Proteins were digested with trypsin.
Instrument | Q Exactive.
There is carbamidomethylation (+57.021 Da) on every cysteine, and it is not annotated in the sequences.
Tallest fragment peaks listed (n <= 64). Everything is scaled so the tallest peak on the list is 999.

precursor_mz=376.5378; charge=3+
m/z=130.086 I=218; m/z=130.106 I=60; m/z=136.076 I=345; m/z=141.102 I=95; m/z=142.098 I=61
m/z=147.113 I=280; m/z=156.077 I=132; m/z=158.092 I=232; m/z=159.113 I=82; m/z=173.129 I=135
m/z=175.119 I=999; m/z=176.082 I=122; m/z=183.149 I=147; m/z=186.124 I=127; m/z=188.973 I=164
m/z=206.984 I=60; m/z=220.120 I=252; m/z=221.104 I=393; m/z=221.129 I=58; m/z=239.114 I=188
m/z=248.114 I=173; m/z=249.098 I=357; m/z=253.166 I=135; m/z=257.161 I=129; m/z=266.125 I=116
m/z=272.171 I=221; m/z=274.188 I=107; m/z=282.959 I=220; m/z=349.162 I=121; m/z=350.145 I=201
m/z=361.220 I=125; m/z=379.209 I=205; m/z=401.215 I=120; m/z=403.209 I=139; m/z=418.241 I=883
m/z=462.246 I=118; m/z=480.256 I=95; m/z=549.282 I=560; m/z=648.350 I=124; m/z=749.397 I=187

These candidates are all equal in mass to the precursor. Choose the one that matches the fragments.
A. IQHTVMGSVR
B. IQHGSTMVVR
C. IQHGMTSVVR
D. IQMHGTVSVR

A
Match counts for b and y ions: 9 for A, 4 for B, 4 for C and 3 for D.

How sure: 99%
Ion assignments: y1-NH3 (158.092), y1 (175.119), internal HT-H2O (221.104), internal HT (239.114), y2-NH3 (257.161), internal QH (266.125), y2 (274.188), y3 (361.220), b3 (379.209), y4-NH3 (401.215), y4 (418.241), b4-H2O (462.246), b4 (480.256), y5 (549.282), y6 (648.350), y7 (749.397)